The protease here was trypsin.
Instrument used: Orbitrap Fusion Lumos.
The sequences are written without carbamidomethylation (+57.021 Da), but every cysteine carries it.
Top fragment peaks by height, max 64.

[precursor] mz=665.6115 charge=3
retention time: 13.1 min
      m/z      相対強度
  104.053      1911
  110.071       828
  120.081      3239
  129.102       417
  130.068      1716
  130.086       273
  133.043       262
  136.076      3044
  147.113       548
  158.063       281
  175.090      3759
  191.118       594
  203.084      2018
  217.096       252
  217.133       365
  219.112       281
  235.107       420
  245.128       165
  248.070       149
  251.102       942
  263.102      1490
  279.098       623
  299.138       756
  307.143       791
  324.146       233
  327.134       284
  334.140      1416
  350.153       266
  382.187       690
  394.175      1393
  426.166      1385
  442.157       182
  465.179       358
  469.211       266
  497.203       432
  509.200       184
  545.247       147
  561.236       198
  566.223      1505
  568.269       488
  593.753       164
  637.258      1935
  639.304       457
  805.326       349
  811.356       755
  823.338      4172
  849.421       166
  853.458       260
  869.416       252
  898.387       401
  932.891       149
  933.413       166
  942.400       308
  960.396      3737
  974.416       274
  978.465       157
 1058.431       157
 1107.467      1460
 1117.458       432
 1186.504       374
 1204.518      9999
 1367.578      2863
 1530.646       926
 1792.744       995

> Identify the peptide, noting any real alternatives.
MAFDYYPFHWAGDSCK
Est. probability: 99%
Alternative assignments: none

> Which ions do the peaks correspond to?
y1 at 147.113; y2 at 307.143; y3 at 394.175; y4 at 509.200; y5 at 566.223; y6 at 637.258; y7 at 823.338; y8 at 960.396; y9 at 1107.467; y10 at 1204.518; y11 at 1367.578; y12 at 1530.646; y14 at 1792.744; b2 at 203.084; b3 at 350.153; b4 at 465.179; y1-H2O at 129.102; y1-NH3 at 130.086; y7-H2O at 805.326; y10-H2O at 1186.504; y10-H2O(2+) at 593.753; a2 at 175.090; AF-CO internal at 191.118; PF-CO internal at 217.133; AF internal at 219.112; FD-CO internal at 235.107; PF internal at 245.128; SC internal at 248.070; DY-CO internal at 251.102; FD internal at 263.102; DY internal at 279.098; YY-CO internal at 299.138; HW internal at 324.146; YY internal at 327.134; AFD internal at 334.140; PFH internal at 382.187; FDY internal at 426.166; DYY internal at 442.157; AFDY internal at 497.203; YPFH internal at 545.247; PFHW internal at 568.269; PFHWA internal at 639.304; immonium M at 104.053; immonium H at 110.071; immonium F at 120.081; immonium C(cam) at 133.043; immonium Y at 136.076